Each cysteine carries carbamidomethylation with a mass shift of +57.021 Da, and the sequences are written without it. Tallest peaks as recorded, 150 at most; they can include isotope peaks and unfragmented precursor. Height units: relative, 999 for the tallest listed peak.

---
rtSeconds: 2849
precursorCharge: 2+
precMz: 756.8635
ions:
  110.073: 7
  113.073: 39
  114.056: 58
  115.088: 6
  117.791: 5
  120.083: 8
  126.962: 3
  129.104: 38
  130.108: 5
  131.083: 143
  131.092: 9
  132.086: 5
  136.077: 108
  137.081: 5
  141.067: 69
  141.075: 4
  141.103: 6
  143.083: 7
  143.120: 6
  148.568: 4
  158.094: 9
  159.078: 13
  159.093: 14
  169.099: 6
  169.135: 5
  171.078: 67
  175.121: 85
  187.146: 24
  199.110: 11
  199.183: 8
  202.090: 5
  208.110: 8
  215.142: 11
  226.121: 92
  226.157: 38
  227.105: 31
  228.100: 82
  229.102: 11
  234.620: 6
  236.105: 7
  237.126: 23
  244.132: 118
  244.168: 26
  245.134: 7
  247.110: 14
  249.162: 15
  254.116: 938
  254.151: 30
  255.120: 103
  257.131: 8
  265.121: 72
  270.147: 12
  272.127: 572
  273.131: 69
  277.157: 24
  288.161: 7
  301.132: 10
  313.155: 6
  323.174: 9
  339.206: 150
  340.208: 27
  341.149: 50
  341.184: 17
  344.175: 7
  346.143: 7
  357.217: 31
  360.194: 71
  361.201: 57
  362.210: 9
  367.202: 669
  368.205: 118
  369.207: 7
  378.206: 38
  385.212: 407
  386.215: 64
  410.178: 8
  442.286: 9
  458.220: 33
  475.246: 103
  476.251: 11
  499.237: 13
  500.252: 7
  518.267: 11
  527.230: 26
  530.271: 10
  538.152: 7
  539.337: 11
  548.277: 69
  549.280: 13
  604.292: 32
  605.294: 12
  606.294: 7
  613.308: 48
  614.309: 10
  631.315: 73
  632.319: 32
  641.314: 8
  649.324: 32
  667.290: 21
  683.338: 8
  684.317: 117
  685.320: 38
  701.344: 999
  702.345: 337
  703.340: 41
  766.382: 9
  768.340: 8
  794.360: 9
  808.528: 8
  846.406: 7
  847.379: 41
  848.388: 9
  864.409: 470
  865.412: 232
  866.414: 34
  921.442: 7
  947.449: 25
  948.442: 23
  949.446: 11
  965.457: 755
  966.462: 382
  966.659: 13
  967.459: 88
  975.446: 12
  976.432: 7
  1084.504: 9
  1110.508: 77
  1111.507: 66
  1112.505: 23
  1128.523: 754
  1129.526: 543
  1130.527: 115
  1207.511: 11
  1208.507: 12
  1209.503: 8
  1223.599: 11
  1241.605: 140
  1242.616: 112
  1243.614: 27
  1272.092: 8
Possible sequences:
1. (+42.01)-AGTLYTYPENWR | 99%
Modifications: acetylation on the N-terminus
Calculated monoisotopic mass: 1511.7045 Da
Taxon: Homo sapiens
Measured neutral mass: 1511.712 Da
Residues the ladder does not order: N10-W11
Ion assignments: [(175.121, "y(1)"), (475.246, "y(3)"), (604.292, "y(4)"), (701.344, "y(5)"), (864.409, "y(6)"), (965.457, "y(7)"), (1128.523, "y(8)"), (1241.605, "y(9)"), (114.056, "b(1)"), (171.078, "b(2)"), (272.127, "b(3)"), (385.212, "b(4)"), (548.277, "b(5)"), (649.324, "b(6)"), (158.094, "y(1)-17"), (344.175, "y(2)-17"), (458.220, "y(3)-17"), (683.338, "y(5)-18"), (684.317, "y(5)-17"), (846.406, "y(6)-18"), (847.379, "y(6)-17"), (947.449, "y(7)-18"), (1110.508, "y(8)-18"), (1223.599, "y(9)-18"), (254.116, "b(3)-18"), (367.202, "b(4)-18"), (530.271, "b(5)-18"), (631.315, "b(6)-18"), (143.083, "a(2)"), (244.132, "a(3)"), (357.217, "a(4)"), (131.083, "internal GT-28"), (141.067, "internal GT-18"), (159.078, "internal GT"), (187.146, "internal TL-28"), (199.110, "internal PE-28"), (215.142, "internal TL"), (227.105, "internal PE"), (237.126, "internal YT-28"), (247.110, "internal YT-18"), (249.162, "internal LY-28"), (265.121, "internal YT"), (277.157, "internal LY"), (301.132, "internal NW"), (341.149, "internal PEN"), (360.194, "internal TLY-18"), (378.206, "internal TLY"), (527.230, "internal PENW"), (136.077, "imm. Y"), (159.093, "imm. W"), (132.086, "internal GT-28 13C"), (137.081, "imm. Y 13C"), (245.134, "a(3) 13C"), (255.120, "b(3)-18 13C"), (273.131, "b(3) 13C"), (368.205, "b(4)-18 13C"), (369.207, "b(4)-18 13C2"), (386.215, "b(4) 13C"), (476.251, "y(3) 13C"), (549.280, "b(5) 13C"), (605.294, "y(4) 13C"), (606.294, "y(4) 13C2"), (632.319, "b(6)-18 13C"), (685.320, "y(5)-17 13C"), (702.345, "y(5) 13C"), (848.388, "y(6)-17 13C"), (865.412, "y(6) 13C"), (866.414, "y(6) 13C2"), (966.462, "y(7) 13C"), (967.459, "y(7) 13C2"), (1111.507, "y(8)-18 13C"), (1112.505, "y(8)-18 13C2"), (1129.526, "y(8) 13C"), (1130.527, "y(8) 13C2"), (1242.616, "y(9) 13C"), (1243.614, "y(9) 13C2")]

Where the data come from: Species: Homo sapiens. Fragmentation used: HCD.